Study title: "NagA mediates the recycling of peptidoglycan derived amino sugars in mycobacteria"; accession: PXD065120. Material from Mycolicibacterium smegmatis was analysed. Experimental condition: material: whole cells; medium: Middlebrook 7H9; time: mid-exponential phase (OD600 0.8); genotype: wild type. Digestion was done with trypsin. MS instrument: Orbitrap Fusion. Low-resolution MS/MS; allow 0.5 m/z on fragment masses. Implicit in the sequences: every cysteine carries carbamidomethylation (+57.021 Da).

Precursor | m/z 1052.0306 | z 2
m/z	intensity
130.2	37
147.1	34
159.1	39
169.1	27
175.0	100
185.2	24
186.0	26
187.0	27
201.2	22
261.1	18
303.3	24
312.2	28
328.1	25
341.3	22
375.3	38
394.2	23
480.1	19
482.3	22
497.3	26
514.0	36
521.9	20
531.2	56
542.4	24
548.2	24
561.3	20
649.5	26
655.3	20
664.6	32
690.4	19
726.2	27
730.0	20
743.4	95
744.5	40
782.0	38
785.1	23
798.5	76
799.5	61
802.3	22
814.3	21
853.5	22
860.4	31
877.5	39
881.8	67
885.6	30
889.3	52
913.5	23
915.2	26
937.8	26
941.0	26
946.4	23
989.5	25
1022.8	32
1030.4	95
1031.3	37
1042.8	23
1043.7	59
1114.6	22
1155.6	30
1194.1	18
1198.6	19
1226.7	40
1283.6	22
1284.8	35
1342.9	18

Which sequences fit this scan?
VLETGQREELAPMTPFER
Certainty: 99%

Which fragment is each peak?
{"y1": 175.0, "y15^2": 881.8, "y9^2 or y4-17": 531.2, "b11": 1226.7, "y7": 877.5, "b10": 1155.6, "y5": 649.5, "y4": 548.2, "a2": 185.2, "b8": 913.5, "b5-18": 482.3, "b9^2": 521.9}

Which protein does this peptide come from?
R3H domain-containing protein (MSMEG_6941, A0R7J6), residues 135 to 152.